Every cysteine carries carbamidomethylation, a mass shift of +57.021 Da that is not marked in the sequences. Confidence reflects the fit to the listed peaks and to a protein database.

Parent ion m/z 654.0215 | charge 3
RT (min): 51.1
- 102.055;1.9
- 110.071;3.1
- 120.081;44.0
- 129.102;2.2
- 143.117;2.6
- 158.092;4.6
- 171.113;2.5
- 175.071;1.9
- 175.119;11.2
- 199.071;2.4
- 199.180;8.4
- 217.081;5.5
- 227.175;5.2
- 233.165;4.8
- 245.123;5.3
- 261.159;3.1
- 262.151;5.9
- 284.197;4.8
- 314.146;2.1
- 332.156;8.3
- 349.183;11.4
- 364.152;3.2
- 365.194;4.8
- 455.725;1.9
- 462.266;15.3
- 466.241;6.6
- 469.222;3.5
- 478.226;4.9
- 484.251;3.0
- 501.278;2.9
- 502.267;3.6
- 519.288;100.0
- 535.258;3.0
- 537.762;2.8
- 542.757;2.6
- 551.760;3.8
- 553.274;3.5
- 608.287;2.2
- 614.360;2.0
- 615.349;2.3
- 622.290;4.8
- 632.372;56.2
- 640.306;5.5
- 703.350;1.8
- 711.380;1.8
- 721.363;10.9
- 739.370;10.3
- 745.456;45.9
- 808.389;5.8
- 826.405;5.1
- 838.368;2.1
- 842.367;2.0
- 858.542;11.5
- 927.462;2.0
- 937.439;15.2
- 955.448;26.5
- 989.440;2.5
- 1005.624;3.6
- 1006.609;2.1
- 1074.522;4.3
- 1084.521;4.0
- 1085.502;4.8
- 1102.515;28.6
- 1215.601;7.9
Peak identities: 175.119: y_1+, 262.151: y_2+, 349.183: y_3+, 462.266: y_4+, 519.288: y_5+, 632.372: y_6+, 745.456: y_7+, 858.542: y_8+, 365.194: b_3+, 466.241: b_4+, 553.274: b_5+, 640.306: b_6+, 739.370: b_7+, 826.405: b_8+, 955.448: b_9+, 478.226: b_9++, 1102.515: b_10+, 551.760: b_10++, 1215.601: b_11+, 158.092: y_1-NH3+, 245.123: y_2-NH3+, 332.156: y_3-NH3+, 501.278: y_5-H2O+, 502.267: y_5-NH3+, 614.360: y_6-H2O+, 615.349: y_6-NH3+, 535.258: b_5-H2O+, 622.290: b_6-H2O+, 721.363: b_7-H2O+, 808.389: b_8-H2O+, 937.439: b_9-H2O+, 469.222: b_9-H2O++, 542.757: b_10-H2O++, 711.380: a_7+, 1074.522: a_10+, 143.117: internal LG-CO, 171.113: internal LG, 175.071: internal SS, 199.071: internal SE-H2O, 199.180: internal IL-CO, 217.081: internal SE, 227.175: internal IL, 233.165: internal FI-CO, 261.159: internal FI, 284.197: internal LLG, 364.152: internal SEF, 102.055: imm. E, 110.071: imm. H, 120.081: imm. F
Peptide: INHTSSVSEFILLGLSSR - 0.99
PTMs: none
Calculated monoisotopic mass: 1959.0425 Da
Mass error: +0.1 ppm
Matched intensity: 93%
Backbone bonds with an ion: 15 of 17
Neutral mass: 1959.043 Da

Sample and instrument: Sample conditions: run type: standard. The fragmentation method was HCD. No biological sample was used; the peptides were synthesised.